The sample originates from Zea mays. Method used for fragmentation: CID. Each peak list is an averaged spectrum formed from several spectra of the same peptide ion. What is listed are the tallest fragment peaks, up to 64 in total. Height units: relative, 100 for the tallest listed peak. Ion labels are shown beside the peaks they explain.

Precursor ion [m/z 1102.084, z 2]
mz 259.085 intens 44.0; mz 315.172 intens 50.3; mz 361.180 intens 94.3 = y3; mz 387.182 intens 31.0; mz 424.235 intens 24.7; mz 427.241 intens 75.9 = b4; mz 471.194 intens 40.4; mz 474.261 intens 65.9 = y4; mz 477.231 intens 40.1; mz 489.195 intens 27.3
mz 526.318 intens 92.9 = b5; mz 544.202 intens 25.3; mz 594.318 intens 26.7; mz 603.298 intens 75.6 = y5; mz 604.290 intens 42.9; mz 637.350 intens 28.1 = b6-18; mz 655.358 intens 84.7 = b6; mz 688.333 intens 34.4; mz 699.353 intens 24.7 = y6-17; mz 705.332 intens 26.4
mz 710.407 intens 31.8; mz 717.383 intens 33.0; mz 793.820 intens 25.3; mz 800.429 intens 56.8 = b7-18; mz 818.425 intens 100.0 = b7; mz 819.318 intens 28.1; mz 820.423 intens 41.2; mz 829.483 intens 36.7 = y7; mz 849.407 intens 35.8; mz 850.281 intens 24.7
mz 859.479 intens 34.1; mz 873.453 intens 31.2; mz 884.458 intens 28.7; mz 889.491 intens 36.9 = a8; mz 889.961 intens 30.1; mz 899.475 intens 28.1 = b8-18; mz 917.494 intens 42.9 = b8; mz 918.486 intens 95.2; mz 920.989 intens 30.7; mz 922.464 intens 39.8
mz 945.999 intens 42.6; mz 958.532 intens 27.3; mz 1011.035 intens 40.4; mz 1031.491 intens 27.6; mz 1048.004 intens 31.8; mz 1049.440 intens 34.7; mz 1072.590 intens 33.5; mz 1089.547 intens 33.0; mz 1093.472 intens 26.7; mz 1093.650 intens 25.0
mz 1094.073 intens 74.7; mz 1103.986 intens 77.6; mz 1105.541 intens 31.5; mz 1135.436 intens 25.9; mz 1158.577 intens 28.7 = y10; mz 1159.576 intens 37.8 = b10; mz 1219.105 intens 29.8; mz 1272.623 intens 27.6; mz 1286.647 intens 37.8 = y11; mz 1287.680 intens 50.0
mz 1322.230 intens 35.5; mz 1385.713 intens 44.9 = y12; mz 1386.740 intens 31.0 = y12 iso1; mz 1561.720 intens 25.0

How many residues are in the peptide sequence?
It has 19 residues.

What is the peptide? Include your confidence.
ALELVEYVQNSQLLELGER (almost certain, 99%)

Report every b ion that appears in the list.
b4, b5, b6, b7, b8 and b10.

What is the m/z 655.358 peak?
At m/z 655.358 the ion is b6, which denotes the first 6 residues (ALELVE), charge 1+.

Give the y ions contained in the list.
y3, y4, y5, y7, y10, y11 and y12.